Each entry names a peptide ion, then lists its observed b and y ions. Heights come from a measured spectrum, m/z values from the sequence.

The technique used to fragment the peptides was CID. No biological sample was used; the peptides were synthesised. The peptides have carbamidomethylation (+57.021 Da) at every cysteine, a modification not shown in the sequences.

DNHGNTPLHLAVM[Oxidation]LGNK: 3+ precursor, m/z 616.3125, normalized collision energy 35
* 230.0771=2 "b2"
* 261.1557=3 "y2"
* 289.6520=2 "y5^2"
* 318.1772=4 "y3"
* 339.1862=2 "y6^2"
* 367.1360=6 "b3"
* 368.6541=2 "b7^2"
* 424.1575=4 "b4"
* 425.1961=2 "b8^2"
* 431.2613=7 "y4"
* 493.7256=57 "b9^2"
* 499.7762=19 "y9^2"
* 538.2004=7 "b5"
* 550.2676=26 "b10^2"
* 556.3182=6 "y10^2"
* 578.2966=52 "y5"
* 585.7861=16 "b11^2"
* 604.8446=100 "y11^2"
* 635.3204=9 "b12^2"
* 639.2481=6 "b6"
* 655.3685=5 "y12^2"
* 677.3651=22 "y6"
* 708.8381=25 "b13^2"
* 712.3900=8 "y13^2"
* 736.3009=3 "b7"
* 740.9007=63 "y14^2"
* 748.4022=52 "y7"
* 765.3801=6 "b14^2"
* 793.8908=6 "b15^2"
* 809.4301=20 "y15^2"
* 849.3849=24 "b8"
* 850.9123=14 "b16^2"
* 861.4863=38 "y8"
* 866.4516=2 "y16^2"
* 986.4438=2 "b9"
* 998.5452=6 "y9"

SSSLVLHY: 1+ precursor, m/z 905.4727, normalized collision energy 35
* 319.1401=33 "y2"
* 375.1874=2 "b4"
* 432.2242=25 "y3"
* 474.2558=7 "b5"
* 531.2925=8 "y4"
* 587.3399=9 "b6"
* 644.3766=4 "y5"
* 724.3988=100 "b7"
* 731.4086=6 "y6"

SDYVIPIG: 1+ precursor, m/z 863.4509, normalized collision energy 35
* 286.1761=9 "y3"
* 366.1296=9 "b3"
* 399.2602=4 "y4"
* 465.1980=27 "b4"
* 578.2820=100 "b5"
* 661.3920=1 "y6"
* 675.3348=9 "b6"
* 788.4189=51 "b7"

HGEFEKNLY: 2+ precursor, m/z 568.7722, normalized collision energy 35
* 182.0812=9 "y1"
* 195.0876=14 "b2"
* 295.1652=14 "y2"
* 324.1302=12 "b3"
* 333.6765=1 "y5^2"
* 364.6718=6 "b6^2"
* 407.2107=2 "y6^2"
* 409.2082=3 "y3"
* 421.6932=18 "b7^2"
* 471.1987=18 "b4"
* 471.7320=3 "y7^2"
* 478.2352=100 "b8^2"
* 537.3031=19 "y4"
* 600.2413=53 "b5"
* 666.3457=6 "y5"
* 728.3362=58 "b6"
* 813.4141=12 "y6"
* 842.3792=7 "b7"
* 942.4567=11 "y7"
* 955.4632=9 "b8"
* 999.4782=20 "y8"